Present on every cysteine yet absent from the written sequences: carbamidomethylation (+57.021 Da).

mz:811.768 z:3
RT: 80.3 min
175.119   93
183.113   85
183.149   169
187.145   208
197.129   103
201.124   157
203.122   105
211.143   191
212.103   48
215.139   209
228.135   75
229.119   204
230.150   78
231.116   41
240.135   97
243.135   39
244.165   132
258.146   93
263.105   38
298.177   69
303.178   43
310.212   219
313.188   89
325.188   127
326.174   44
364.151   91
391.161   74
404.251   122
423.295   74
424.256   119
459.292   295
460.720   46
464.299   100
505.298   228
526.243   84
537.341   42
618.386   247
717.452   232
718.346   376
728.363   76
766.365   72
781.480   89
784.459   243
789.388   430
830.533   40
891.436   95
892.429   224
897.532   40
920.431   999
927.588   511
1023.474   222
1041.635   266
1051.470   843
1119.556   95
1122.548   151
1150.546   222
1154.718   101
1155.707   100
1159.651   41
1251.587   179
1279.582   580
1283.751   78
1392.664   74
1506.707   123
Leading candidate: AFRDLDAMMVEINPLVITKEK [very strong, 99%]
PTMs: none | Molecular formula: C108H181N27O32S2 | Calculated monoisotopic mass: 2432.2807 Da | Cleavages seen: 13 of 20
Ion assignments:
175.119   93 ?
183.113   85 ?
183.149   169 internal PL-CO
187.145   208 internal IT-CO
197.129   103 internal IT-H2O
201.124   157 internal DL-CO
203.122   105 internal MV-CO
211.143   191 internal PL
212.103   48 internal NP
215.139   209 internal IT
228.135   75 internal IN
229.119   204 internal DL
230.150   78 internal TK
231.116   41 internal MV
240.135   97 ?
243.135   39 internal EI
244.165   132 ?
258.146   93 y2-H2O
263.105   38 ?
298.177   69 ?
303.178   43 ?
310.212   219 internal PLV
313.188   89 ?
325.188   127 internal INP
326.174   44 ?
364.151   91 ?
391.161   74 ?
404.251   122 y3
423.295   74 internal PLVI
424.256   119 internal NPLV
459.292   295 ?
460.720   46 b8^2
464.299   100 y8^2
505.298   228 y4
526.243   84 b9^2
537.341   42 ?
618.386   247 y5
717.452   232 y6
718.346   376 b6
728.363   76 ?
766.365   72 ?
781.480   89 ?
784.459   243 ?
789.388   430 b7
830.533   40 y7
891.436   95 ?
892.429   224 ?
897.532   40 ?
920.431   999 b8
927.588   511 y8
1023.474   222 a9
1041.635   266 y9
1051.470   843 b9
1119.556   95 ?
1122.548   151 a10
1150.546   222 b10
1154.718   101 y10
1155.707   100 ?
1159.651   41 ?
1251.587   179 a11
1279.582   580 b11
1283.751   78 y11
1392.664   74 b12
1506.707   123 b13

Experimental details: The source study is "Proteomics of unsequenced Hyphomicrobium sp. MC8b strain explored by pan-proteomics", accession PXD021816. In terms of species, the sample is from Hyphomicrobium sp. MC8b. Sample conditions: strain: MC8b; material: cells; medium: mineral minimal medium; time: exponential phase; genome: PRJEB40967. The enzyme used for digestion was trypsin. Acquired on Q Exactive HF.